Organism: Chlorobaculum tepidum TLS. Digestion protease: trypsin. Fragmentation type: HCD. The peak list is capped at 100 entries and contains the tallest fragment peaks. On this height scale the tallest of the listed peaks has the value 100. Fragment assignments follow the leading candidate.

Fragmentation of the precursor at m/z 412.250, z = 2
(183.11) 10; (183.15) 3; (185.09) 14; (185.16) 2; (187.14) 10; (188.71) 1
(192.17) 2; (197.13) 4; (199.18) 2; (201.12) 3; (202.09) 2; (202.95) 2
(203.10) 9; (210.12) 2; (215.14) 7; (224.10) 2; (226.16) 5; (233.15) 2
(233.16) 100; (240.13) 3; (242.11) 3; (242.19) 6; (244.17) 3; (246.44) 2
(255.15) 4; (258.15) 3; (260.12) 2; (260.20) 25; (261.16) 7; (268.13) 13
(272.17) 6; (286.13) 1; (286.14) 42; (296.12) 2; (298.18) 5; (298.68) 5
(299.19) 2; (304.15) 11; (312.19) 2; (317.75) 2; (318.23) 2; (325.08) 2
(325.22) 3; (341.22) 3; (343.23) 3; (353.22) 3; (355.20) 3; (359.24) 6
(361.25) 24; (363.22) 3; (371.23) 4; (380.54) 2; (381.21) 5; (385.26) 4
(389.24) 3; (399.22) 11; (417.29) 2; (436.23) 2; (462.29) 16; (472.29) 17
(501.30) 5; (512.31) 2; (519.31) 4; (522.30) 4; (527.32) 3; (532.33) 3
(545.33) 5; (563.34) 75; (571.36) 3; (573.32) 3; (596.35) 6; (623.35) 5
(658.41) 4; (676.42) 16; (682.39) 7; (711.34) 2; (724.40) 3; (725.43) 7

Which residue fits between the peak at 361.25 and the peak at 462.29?
The difference is 101.04, which corresponds to threonine (T), residue mass 101.05.

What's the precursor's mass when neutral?
Mass (neutral) 822.485 Da, computed as (m/z − 1.00728) × 2.

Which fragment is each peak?
y2 (260.20), y3 (361.25), y4 (462.29), y5 (563.34), y6 (676.42), b2 (261.16), y2-H2O (242.19), y3-H2O (343.23), y5-H2O (545.33), y6-H2O (658.41), a2 (233.16), internal-TT-H2O (185.09), internal-IT-CO (187.14), internal-IT-H2O (197.13), internal-TT (203.10), internal-IT (215.14), internal-TTT-H2O (286.14), internal-TTT (304.15)

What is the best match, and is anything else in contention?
{"FITTTLK": "99%"}